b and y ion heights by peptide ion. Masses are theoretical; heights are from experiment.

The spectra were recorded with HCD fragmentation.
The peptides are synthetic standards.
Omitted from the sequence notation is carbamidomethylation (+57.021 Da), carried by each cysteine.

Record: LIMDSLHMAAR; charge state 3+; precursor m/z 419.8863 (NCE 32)
pic 516.242 intensité 100 = y9^2
pic 585.293 intensité 53 = y5
pic 448.234 intensité 42 = y4
pic 293.150 intensité 34 = y5^2
pic 393.208 intensité 30 = y7^2
pic 175.119 intensité 21 = y1
pic 900.436 intensité 21 = y8
pic 450.721 intensité 20 = y8^2
pic 785.409 intensité 17 = y7
pic 317.193 intensité 17 = y3
pic 572.784 intensité 13 = y10^2
pic 227.175 intensité 12 = b2
pic 698.377 intensité 9 = y6
pic 349.692 intensité 8 = y6^2
pic 246.156 intensité 4 = y2
pic 1031.476 intensité 4 = y9
pic 358.216 intensité 1 = b3
pic 560.275 intensité 1 = b5
pic 473.243 intensité 1 = b4

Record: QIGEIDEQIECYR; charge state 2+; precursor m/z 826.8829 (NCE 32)
pic 1112.468 intensité 100 = y8
pic 1411.616 intensité 79 = y11
pic 627.255 intensité 68 = y4
pic 997.441 intensité 58 = y7
pic 1225.552 intensité 54 = y9
pic 740.340 intensité 50 = y5
pic 175.119 intensité 46 = y1
pic 498.213 intensité 44 = y3
pic 868.398 intensité 35 = y6
pic 242.150 intensité 33 = b2
pic 338.182 intensité 21 = y2
pic 428.214 intensité 18 = b4
pic 1354.594 intensité 15 = y10
pic 499.224 intensité 13 = y7^2
pic 913.426 intensité 10 = b8
pic 541.298 intensité 5 = b5
pic 299.171 intensité 5 = b3
pic 1524.700 intensité 2 = y12

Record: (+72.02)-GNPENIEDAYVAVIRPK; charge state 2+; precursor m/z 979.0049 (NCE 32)
pic 341.146 intensité 100 = b3
pic 1260.695 intensité 69 = y11
pic 857.462 intensité 50 = y15^2
pic 697.315 intensité 45 = b6
pic 683.456 intensité 43 = y6
pic 1131.652 intensité 32 = y10
pic 1016.625 intensité 31 = y9
pic 244.093 intensité 29 = b2
pic 612.419 intensité 27 = y5
pic 1487.822 intensité 26 = y13
pic 945.588 intensité 25 = y8
pic 782.525 intensité 24 = y7
pic 400.267 intensité 22 = y3
pic 584.231 intensité 21 = b5
pic 470.188 intensité 20 = b4
pic 513.351 intensité 19 = y4
pic 244.166 intensité 15 = y2
pic 826.358 intensité 14 = b7
pic 147.113 intensité 13 = y1
pic 1012.422 intensité 13 = b9
pic 1373.779 intensité 11 = y12
pic 130.050 intensité 11 = b1
pic 744.414 intensité 5 = y13^2
pic 1616.864 intensité 4 = y14
pic 1345.591 intensité 2 = b12
pic 914.484 intensité 2 = y16^2
pic 1713.844 intensité 1 = b15
pic 1713.917 intensité 1 = y15
pic 1175.485 intensité 1 = b10

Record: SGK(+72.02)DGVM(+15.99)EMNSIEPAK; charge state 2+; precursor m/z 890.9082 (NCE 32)
pic 315.203 intensité 100 = y3
pic 345.177 intensité 56 = b3
pic 444.245 intensité 27 = y4
pic 460.204 intensité 24 = b4
pic 1165.523 intensité 24 = y10
pic 147.113 intensité 22 = y1
pic 1018.487 intensité 19 = y9
pic 889.445 intensité 19 = y8
pic 218.150 intensité 16 = y2
pic 1436.640 intensité 15 = y13
pic 1321.613 intensité 14 = y12
pic 644.361 intensité 13 = y6
pic 616.294 intensité 13 = b6
pic 758.404 intensité 9 = y7
pic 847.392 intensité 8 = y15^2
pic 517.225 intensité 7 = b5
pic 1264.591 intensité 7 = y11
pic 145.061 intensité 4 = b2
pic 557.329 intensité 4 = y5
pic 763.329 intensité 3 = b7
pic 892.372 intensité 2 = b8
pic 1023.412 intensité 2 = b9
pic 669.289 intensité 1 = b12^2
pic 583.265 intensité 1 = y10^2
pic 782.337 intensité 1 = b14^2
pic 512.210 intensité 1 = b9^2
pic 1224.487 intensité 1 = b11
pic 1636.756 intensité 1 = y14
pic 1466.614 intensité 1 = b13

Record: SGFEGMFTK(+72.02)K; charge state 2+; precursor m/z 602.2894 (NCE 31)
pic 783.407 intensité 100 = y6
pic 912.450 intensité 58 = y7
pic 292.129 intensité 39 = b3
pic 595.345 intensité 37 = y4
pic 448.277 intensité 36 = y3
pic 147.113 intensité 29 = y1
pic 347.229 intensité 28 = y2
pic 726.385 intensité 17 = y5
pic 145.061 intensité 15 = b2
pic 421.172 intensité 7 = b4
pic 1059.518 intensité 6 = y8
pic 530.263 intensité 5 = y8^2
pic 392.207 intensité 3 = y6^2
pic 478.193 intensité 1 = b5
pic 609.234 intensité 1 = b6
pic 1116.539 intensité 1 = y9
pic 756.302 intensité 1 = b7

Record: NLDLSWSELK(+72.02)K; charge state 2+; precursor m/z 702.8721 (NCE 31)
pic 228.134 intensité 100 = b2
pic 343.161 intensité 58 = b3
pic 949.499 intensité 45 = y7
pic 1177.610 intensité 45 = y9
pic 347.229 intensité 40 = y2
pic 676.388 intensité 38 = y5
pic 862.467 intensité 36 = y6
pic 147.113 intensité 27 = y1
pic 1062.583 intensité 27 = y8
pic 460.313 intensité 16 = y3
pic 589.356 intensité 12 = y4
pic 456.245 intensité 9 = b4
pic 543.277 intensité 4 = b5
pic 431.737 intensité 1 = y6^2
pic 531.795 intensité 1 = y8^2
pic 816.389 intensité 1 = b7
pic 1058.515 intensité 1 = b9
pic 1290.694 intensité 1 = y10
pic 1258.631 intensité 1 = b10

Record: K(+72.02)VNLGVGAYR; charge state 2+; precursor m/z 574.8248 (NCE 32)
pic 849.458 intensité 100 = y8
pic 622.331 intensité 49 = y6
pic 414.235 intensité 24 = b3
pic 300.192 intensité 21 = b2
pic 466.241 intensité 20 = y4
pic 735.415 intensité 18 = y7
pic 948.526 intensité 18 = y9
pic 175.119 intensité 9 = y1
pic 565.309 intensité 9 = y5
pic 527.319 intensité 5 = b4
pic 338.182 intensité 3 = y2
pic 584.340 intensité 2 = b5
pic 409.219 intensité 2 = y3
pic 811.467 intensité 1 = b8
pic 683.409 intensité 1 = b6

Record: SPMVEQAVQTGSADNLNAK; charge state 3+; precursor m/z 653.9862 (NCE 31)
pic 147.113 intensité 100 = y1
pic 743.339 intensité 61 = b7
pic 889.437 intensité 59 = y9
pic 644.828 intensité 51 = y13^2
pic 674.347 intensité 33 = y6
pic 185.092 intensité 25 = b2
pic 332.193 intensité 24 = y3
pic 672.302 intensité 22 = b6
pic 316.133 intensité 20 = b3
pic 544.244 intensité 20 = b5
pic 415.201 intensité 20 = b4
pic 832.416 intensité 20 = y8
pic 745.384 intensité 15 = y7
pic 842.408 intensité 13 = b8
pic 218.150 intensité 10 = y2
pic 445.277 intensité 7 = y4
pic 970.466 intensité 5 = b9
pic 373.196 intensité 2 = y7^2
pic 1118.544 intensité 1 = y11

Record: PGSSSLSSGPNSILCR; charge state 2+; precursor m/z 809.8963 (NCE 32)
pic 1090.531 intensité 100 = y10
pic 1003.499 intensité 47 = y9
pic 916.467 intensité 42 = y8
pic 1203.615 intensité 36 = y11
pic 155.081 intensité 36 = b2
pic 859.445 intensité 27 = y7
pic 242.114 intensité 25 = b3
pic 175.119 intensité 23 = y1
pic 1290.647 intensité 23 = y12
pic 448.234 intensité 18 = y3
pic 335.150 intensité 14 = y2
pic 529.262 intensité 13 = b6
pic 602.311 intensité 12 = y11^2
pic 1464.711 intensité 12 = y14
pic 648.350 intensité 9 = y5
pic 1521.733 intensité 9 = y15
pic 416.178 intensité 9 = b5
pic 616.294 intensité 9 = b7
pic 1377.679 intensité 9 = y13
pic 329.146 intensité 8 = b4
pic 1171.559 intensité 4 = b13
pic 760.347 intensité 3 = b9
pic 689.343 intensité 3 = y13^2
pic 561.318 intensité 2 = y4
pic 761.370 intensité 2 = y15^2
pic 971.443 intensité 1 = b11
pic 703.326 intensité 1 = b8

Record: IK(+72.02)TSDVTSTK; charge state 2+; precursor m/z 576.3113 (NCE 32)
pic 838.415 intensité 100 = y8
pic 147.113 intensité 38 = y1
pic 314.207 intensité 34 = b2
pic 737.368 intensité 24 = y7
pic 519.769 intensité 17 = y9^2
pic 1038.531 intensité 14 = y9
pic 436.240 intensité 11 = y4
pic 1005.510 intensité 10 = b9
pic 535.309 intensité 9 = y5
pic 335.193 intensité 7 = y3
pic 248.160 intensité 6 = y2
pic 650.336 intensité 6 = y6
pic 415.255 intensité 5 = b3
pic 617.314 intensité 1 = b5
pic 502.287 intensité 1 = b4

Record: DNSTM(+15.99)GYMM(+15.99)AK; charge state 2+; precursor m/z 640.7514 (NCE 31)
pic 230.077 intensité 100 = b2
pic 863.346 intensité 74 = y7
pic 716.311 intensité 62 = y6
pic 147.113 intensité 34 = y1
pic 218.150 intensité 24 = y2
pic 964.394 intensité 24 = y8
pic 496.226 intensité 24 = y4
pic 365.185 intensité 23 = y3
pic 1051.426 intensité 22 = y9
pic 317.109 intensité 14 = b3
pic 659.289 intensité 9 = y5
pic 418.157 intensité 8 = b4
pic 482.700 intensité 8 = y8^2
pic 432.177 intensité 1 = y7^2